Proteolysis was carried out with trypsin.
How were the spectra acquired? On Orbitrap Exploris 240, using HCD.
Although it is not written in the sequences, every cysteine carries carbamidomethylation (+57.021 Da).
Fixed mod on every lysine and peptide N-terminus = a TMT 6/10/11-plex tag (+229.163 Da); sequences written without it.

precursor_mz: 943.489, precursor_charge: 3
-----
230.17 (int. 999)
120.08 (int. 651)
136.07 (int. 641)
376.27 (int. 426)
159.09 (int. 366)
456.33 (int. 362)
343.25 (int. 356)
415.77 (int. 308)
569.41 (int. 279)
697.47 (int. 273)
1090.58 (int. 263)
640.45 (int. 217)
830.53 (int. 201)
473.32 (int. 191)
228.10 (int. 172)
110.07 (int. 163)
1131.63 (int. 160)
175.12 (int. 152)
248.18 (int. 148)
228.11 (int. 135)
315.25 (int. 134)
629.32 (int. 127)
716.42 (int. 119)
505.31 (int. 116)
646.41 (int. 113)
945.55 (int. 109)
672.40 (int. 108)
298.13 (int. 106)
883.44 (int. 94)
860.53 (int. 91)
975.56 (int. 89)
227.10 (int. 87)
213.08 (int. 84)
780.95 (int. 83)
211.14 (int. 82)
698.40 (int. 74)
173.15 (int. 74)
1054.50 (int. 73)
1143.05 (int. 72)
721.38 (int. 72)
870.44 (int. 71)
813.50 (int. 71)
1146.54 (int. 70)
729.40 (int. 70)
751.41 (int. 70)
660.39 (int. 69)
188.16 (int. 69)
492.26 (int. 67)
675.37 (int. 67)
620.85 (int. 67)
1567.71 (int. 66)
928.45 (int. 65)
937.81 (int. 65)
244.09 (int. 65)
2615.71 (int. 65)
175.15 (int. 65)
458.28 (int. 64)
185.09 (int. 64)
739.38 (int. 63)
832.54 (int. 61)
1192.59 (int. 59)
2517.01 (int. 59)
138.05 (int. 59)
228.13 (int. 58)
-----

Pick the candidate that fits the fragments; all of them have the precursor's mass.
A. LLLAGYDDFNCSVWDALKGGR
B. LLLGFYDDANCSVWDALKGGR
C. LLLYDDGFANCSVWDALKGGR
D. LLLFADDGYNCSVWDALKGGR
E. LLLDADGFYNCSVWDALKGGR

A, sequence LLLAGYDDFNCSVWDALKGGR.

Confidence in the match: very strong
Peak assignments: {"immonium F": 120.08, "immonium Y": 136.07, "immonium W": 159.09, "y1": 175.12, "whole tag": 230.17, "a1": 315.25, "b1": 343.25, "y6++": 415.77, "b2": 456.33, "b3": 569.41, "b4": 640.45, "y4": 646.41, "b5": 697.47, "y11++": 739.38, "y6-NH3": 813.50, "y6": 830.53, "a6": 832.54, "b6": 860.53, "precursor-NH3+++": 937.81, "y7": 945.55, "b7": 975.56, "b8": 1090.58, "y8": 1131.63}